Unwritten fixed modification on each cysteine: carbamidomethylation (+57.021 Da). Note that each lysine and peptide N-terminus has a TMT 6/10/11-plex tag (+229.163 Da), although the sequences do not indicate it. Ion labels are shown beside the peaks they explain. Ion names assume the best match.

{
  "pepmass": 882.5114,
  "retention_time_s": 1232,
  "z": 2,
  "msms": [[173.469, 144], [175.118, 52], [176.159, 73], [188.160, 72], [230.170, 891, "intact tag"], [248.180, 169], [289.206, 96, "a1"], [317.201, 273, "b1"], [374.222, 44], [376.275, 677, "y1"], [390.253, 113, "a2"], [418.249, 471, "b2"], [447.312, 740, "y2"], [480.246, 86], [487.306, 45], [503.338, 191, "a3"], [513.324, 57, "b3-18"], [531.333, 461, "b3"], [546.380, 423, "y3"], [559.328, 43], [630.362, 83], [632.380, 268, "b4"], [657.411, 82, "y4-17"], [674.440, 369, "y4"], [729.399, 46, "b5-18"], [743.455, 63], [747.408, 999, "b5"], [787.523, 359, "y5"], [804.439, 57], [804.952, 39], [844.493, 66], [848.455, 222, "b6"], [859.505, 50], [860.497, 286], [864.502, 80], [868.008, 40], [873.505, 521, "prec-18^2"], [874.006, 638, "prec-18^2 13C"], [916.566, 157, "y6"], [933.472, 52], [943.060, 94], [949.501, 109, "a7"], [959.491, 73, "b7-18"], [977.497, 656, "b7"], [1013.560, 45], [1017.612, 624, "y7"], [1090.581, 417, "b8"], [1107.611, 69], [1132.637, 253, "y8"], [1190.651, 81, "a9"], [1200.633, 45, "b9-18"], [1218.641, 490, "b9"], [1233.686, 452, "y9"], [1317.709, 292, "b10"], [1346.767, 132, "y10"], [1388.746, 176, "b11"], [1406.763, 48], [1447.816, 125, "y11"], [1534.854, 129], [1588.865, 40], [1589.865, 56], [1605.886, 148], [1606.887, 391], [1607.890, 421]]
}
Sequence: STITDTELQVAK
Estimated confidence: firm, 99%
Molecular formula: C71[13C]8H136N16[15N]2O26
Error: +0.0 ppm
Explained intensity: 80%
Cleavages seen: 11 of 11
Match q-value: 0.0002
Protein: Calcofluor white hypersensitive protein (CTHT_0020100, G0S388)
Residues: 891-902
Taxon: Chaetomium thermophilum
Observed mass: 1763.008 Da
Order not fixed by the main ion series: none

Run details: This one is from Thermochaetoides thermophila. Sample details: strain: CGMCC 3.17990; material: mycelium; medium: CCM medium; time: 3 days growth; temperature: 30, 50 and 55 °C mixed in one TMT set; fraction: 15. Digest: trypsin. Precursors were fragmented using HCD; instrument: Q Exactive Plus.